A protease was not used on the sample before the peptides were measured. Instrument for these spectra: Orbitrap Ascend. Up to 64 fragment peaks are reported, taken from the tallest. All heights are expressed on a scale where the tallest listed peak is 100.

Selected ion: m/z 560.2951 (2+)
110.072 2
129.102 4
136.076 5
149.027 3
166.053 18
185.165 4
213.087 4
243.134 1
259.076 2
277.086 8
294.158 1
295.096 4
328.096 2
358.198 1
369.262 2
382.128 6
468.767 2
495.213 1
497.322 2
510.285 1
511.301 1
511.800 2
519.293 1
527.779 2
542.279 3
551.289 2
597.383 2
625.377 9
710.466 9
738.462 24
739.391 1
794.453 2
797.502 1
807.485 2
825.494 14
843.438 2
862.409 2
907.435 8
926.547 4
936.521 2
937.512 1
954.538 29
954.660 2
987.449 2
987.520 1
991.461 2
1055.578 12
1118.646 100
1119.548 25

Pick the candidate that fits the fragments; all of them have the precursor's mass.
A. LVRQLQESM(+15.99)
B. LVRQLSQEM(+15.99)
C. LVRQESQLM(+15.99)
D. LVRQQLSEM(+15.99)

Candidate D. The matched b and y ions number 7 for A, 7 for B, 5 for C and 11 for D.

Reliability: 99%
Peak annotations: 166.053 y1, 295.096 y2, 382.128 y3, 495.213 y4, 907.435 y7, 369.262 b3, 497.322 b4, 625.377 b5, 738.462 b6, 825.494 b7, 954.538 b8, 277.086 y2-H2O, 843.438 y7-CH4SO, 807.485 b7-H2O, 936.521 b8-H2O, 937.512 b8-NH3, 468.767 b8-H2O^2+, 185.165 a2, 597.383 a5, 710.466 a6, 797.502 a7, 926.547 a8, 551.289 p-H2O^2+